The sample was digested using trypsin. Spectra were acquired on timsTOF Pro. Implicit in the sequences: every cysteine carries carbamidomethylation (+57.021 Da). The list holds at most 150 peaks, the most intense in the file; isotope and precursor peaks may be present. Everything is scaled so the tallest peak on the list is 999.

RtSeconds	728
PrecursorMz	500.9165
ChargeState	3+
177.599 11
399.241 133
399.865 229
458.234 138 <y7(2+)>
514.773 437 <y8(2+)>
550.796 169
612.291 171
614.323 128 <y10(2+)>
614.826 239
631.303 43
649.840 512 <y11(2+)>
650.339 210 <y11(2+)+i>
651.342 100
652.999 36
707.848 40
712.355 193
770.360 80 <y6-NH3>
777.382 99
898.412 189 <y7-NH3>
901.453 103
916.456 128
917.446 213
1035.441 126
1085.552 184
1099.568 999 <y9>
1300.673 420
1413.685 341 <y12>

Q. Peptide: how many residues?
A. Residue count: 13.

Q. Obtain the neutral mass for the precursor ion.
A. Take the m/z, subtract 1.00728, multiply what remains by 3, and you get 1499.728 Da.

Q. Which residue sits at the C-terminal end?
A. Arginine (R)

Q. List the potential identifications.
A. SDAQALQACPQRR
Probability: 99%

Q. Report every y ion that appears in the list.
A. y7, y8, y9, y10, y11 and y12.